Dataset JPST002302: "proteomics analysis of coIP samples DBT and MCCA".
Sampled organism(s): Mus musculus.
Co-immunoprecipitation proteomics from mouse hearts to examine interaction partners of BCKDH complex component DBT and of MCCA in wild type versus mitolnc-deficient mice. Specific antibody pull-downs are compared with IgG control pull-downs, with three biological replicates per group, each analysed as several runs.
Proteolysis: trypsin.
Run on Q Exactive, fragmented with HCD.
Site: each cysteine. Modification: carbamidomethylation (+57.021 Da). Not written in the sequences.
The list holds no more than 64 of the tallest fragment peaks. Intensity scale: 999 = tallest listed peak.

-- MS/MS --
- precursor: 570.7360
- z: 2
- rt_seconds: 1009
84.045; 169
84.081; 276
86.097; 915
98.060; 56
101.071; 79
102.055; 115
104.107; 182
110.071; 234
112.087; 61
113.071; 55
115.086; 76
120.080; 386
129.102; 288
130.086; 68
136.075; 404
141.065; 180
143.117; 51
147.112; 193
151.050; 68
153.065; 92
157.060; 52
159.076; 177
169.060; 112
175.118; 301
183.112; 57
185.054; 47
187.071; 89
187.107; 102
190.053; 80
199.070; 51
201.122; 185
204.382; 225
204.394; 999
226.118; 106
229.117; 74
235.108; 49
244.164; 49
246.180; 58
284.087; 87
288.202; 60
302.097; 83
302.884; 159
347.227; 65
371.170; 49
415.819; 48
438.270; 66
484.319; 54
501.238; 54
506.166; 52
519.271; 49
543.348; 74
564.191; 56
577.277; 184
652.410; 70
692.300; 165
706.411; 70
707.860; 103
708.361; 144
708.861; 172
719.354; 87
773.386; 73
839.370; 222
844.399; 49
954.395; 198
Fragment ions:
mz,ion
175.12,y1
288.20,y2
577.28,y4
692.30,y5
839.37,y6
954.40,y7
187.07,b2
302.10,b3
564.19,b5
169.06,b2-H2O
284.09,b3-H2O
159.08,a2
84.05,imm. E-H2O
86.10,imm. L/I
102.06,imm. E
112.09,imm. R-NH3
120.08,imm. F
Suggested sequence: (ac)-GSDFDCELR
P(correct): 85%
Competing matches: none found
Modified residues: acetylation on the N-terminus; Molecular formula: C46H69N13O19S; Calculated mass: 1139.4553 Da; Explained intensity: 37%; Bond coverage: 6 of 8; Neutral mass: 1139.457 Da; Order taken from the database: G1-S2, C6-E7